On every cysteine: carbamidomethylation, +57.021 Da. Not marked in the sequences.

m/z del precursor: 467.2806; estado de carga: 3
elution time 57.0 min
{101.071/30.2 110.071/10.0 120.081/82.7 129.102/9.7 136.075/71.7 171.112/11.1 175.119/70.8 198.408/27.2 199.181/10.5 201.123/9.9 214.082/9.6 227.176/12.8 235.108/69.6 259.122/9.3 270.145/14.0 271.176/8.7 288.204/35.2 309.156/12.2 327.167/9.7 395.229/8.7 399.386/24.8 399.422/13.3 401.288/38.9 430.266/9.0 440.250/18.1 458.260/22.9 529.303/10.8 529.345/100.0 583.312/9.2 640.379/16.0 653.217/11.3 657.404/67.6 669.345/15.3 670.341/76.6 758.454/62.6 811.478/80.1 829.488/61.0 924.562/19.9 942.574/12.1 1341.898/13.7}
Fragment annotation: y1+ at 175.119, y2+ at 288.204, y3+ at 401.288, y4+ at 529.345, y5+ at 657.404, y6+ at 758.454, y7+ at 829.488, y8+ at 942.574, b2+ at 171.112, b5+ at 458.260, y2-NH3+ at 271.176, y5-NH3+ at 640.379, y7-H2O+ at 811.478, y8-H2O+ at 924.562, b4-H2O+ at 327.167, b5-H2O+ at 440.250, a5+ at 430.266, int LL-CO at 199.181, int SL at 201.123, int LL at 227.176, Q immonium at 101.071
First choice: LGSSLLATQQLIR 0.99
Chemical formula: C61H110N18O19
Monoisotopic mass: 1398.8195 Da
Share of listed intensity explained: 59%
Bond coverage: 9 of 12
From protein: Spectrin beta chain (A0A3Q0KNV9)
Species: Schistosoma mansoni
Precursor neutral mass: 1398.820 Da

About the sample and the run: The sample originates from Schistosoma mansoni. Conditions of this sample: material: esophageal fragment of adult worm; time: adult, 45 days after mouse infection. Peptides were produced with trypsin as the protease. Run on Q Exactive HF.